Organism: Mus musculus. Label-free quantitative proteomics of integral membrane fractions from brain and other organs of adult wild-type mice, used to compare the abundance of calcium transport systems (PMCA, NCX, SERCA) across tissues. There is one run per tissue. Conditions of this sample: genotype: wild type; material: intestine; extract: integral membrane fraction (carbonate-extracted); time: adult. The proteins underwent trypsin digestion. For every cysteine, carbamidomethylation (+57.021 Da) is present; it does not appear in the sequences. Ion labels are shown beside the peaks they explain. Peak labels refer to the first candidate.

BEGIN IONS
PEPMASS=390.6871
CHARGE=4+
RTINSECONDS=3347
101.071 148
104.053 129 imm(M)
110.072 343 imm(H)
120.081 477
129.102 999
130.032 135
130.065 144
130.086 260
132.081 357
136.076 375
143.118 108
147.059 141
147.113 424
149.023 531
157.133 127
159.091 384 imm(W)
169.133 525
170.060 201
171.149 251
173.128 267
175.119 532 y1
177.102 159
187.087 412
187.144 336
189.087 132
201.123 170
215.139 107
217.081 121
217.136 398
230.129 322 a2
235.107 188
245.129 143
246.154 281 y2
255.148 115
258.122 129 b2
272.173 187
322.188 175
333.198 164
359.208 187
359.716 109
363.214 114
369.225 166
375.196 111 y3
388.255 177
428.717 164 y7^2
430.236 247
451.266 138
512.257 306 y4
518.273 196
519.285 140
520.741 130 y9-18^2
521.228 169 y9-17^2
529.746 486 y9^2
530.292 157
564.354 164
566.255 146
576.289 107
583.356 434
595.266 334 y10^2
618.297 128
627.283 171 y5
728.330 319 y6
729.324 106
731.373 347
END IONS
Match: AWLMSDKTDHEAR (very strong, 99%)
Elemental formula: C66H102N20O22S; Theoretical neutral mass: 1558.7198 Da; Precursor mass error: -0.3 ppm; Share of listed intensity explained: 28%; Precursor neutral mass: 1558.719 Da